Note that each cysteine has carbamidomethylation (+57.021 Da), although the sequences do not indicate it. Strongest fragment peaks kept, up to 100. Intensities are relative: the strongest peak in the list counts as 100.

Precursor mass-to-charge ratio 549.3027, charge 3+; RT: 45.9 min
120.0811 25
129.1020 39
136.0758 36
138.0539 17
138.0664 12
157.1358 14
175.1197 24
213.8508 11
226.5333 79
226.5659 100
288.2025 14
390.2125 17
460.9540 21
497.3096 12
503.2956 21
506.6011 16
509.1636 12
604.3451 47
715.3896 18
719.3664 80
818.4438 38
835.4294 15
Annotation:
175.12 y(1)
390.21 y(3)
503.30 y(4)
604.35 y(5)
719.37 y(6)
818.44 y(7)
715.39 b(7)
Candidates, best first:
#1 AM(+15.99)KPTLGIVDTINTR, secure
Molecular formula: C70H124N20O23S
Monoisotopic mass: 1644.8869 Da
Mass error: -0.4 ppm
Intensity explained: 37%
Cleavages seen: 7 of 14
Protein: Uncharacterized protein (FOMPIDRAFT_1022658, S8ECR4)
Neutral mass: 1644.886 Da
Order not fixed by the main ion series: A1-G7, N13-T14

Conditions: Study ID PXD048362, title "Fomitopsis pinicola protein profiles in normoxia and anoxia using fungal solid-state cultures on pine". Taxonomy: Fomitopsis pinicola. Digestion enzyme: trypsin. MS used: Orbitrap Exploris 480.